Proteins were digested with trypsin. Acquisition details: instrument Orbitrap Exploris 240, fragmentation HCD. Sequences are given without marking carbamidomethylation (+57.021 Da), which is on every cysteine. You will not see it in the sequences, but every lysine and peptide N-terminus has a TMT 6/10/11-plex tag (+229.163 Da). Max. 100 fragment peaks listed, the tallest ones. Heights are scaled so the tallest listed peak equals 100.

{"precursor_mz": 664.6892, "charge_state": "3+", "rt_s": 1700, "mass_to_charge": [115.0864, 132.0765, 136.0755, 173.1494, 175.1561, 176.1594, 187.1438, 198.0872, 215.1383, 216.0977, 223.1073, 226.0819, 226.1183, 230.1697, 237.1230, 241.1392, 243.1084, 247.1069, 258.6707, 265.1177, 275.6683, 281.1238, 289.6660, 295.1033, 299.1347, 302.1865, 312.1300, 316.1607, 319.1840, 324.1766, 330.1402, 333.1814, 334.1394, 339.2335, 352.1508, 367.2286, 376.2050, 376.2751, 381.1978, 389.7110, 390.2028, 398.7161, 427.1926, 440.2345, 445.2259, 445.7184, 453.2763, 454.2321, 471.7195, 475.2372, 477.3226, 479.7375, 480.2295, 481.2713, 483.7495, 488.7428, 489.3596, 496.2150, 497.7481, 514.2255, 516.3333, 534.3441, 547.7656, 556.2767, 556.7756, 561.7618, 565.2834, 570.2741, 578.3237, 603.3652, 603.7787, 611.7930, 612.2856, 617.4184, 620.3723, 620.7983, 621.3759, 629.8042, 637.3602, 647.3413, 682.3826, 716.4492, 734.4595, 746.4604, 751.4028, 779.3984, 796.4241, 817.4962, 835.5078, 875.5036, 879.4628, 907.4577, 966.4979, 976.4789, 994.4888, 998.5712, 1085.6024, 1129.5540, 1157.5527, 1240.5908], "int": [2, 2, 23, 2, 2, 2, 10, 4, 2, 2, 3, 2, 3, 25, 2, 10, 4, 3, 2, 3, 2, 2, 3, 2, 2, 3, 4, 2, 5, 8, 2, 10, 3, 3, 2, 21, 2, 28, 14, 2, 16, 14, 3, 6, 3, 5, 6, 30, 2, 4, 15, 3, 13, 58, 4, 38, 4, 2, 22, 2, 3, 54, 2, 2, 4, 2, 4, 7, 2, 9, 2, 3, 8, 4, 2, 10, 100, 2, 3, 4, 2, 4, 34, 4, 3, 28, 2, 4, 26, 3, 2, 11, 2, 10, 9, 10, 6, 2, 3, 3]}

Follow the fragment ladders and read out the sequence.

The precursor, m/z 664.6892 with charge state 3+, has neutral mass 1991.046 Da.

The y-ion series, read from the C-terminus, with a start of 19.018 (water plus a proton):
y1 376.2751: +357.2573 = K(+229.16)
y2 477.3226: +101.0475 = T
y3 534.3441: +57.0215 = G
y4 621.3759: +87.0318 = S
y5 734.4595: +113.0836 = L/I
y6 835.5078: +101.0483 = T
y7 998.5712: +163.0634 = Y
y8 1085.6024: +87.0312 = S
From the final y ion to the whole peptide (MH+): 906.45 = a stretch that the mass alone does not identify

Here is the b series, read from the N-terminus and starting from a proton (1.007):
b1 367.2286: +366.2213 = H with the terminal +229.16
b2 481.2713: +114.0427 = N
b3 578.3237: +97.0524 = P
b5 779.3984: +201.0747 = maybe N + S; order not shown
b6 907.4577: +128.0593 = Q
b7 994.4888: +87.0311 = S
b8 1157.5527: +163.0639 = Y

Sequence with mass gaps: HNP[gap 201.0747]QSYTLSGTK. L = Leu or Ile.

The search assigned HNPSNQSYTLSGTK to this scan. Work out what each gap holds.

SN accounts for the 201.0747 gap (calc. 201.075).
Calculated mass 1991.048 Da; observed 1991.046 Da.

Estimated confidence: 99%
Fragment matches: y1 at 376.2751 | y2 at 477.3226 | y3 at 534.3441 | y4 at 621.3759 | y5 at 734.4595 | y6 at 835.5078 | y7 at 998.5712 | y8 at 1085.6024 | b1 at 367.2286 | b2 at 481.2713 | b2²⁺ at 241.1392 | b3 at 578.3237 | b3²⁺ at 289.6660 | b4²⁺ at 333.1814 | b5 at 779.3984 | b5²⁺ at 390.2028 | b6 at 907.4577 | b6²⁺ at 454.2321 | b7 at 994.4888 | b7²⁺ at 497.7481 | b8 at 1157.5527 | b9²⁺ at 629.8042 | y3-H2O at 516.3333 | y3-H2O²⁺ at 258.6707 | y4-H2O at 603.3652 | y4-H2O²⁺ at 302.1865 | y5-H2O at 716.4492 | y6-H2O at 817.4962 | b4-H2O at 647.3413 | b4-H2O²⁺ at 324.1766 | b5-H2O²⁺ at 381.1978 | b6-H2O²⁺ at 445.2259 | b6-NH3²⁺ at 445.7184 | b7-H2O at 976.4789 | b7-H2O²⁺ at 488.7428 | b8-H2O²⁺ at 570.2741 | b9-H2O at 1240.5908 | b9-H2O²⁺ at 620.7983 | a1 at 339.2335 | a2 at 453.2763 | a5 at 751.4028 | a6 at 879.4628 | a7 at 966.4979 | a8 at 1129.5540 | internal-TL-CO at 187.1438 | internal-QS-H2O at 198.0872 | internal-TL at 215.1383 | internal-QS at 216.0977 | internal-YT-CO at 237.1230 | internal-NQ at 243.1084 | internal-YT-H2O at 247.1069 | internal-YT at 265.1177 | internal-NPS-H2O at 281.1238 | internal-NPS at 299.1347 | internal-SNQ-H2O at 312.1300 | internal-SNQ at 330.1402 | internal-SYT-H2O at 334.1394 | internal-SYT at 352.1508 | internal-PSNQ at 427.1926 | internal-PSNQS at 514.2255 | immonium Y at 136.0755 | tag ion at 230.1697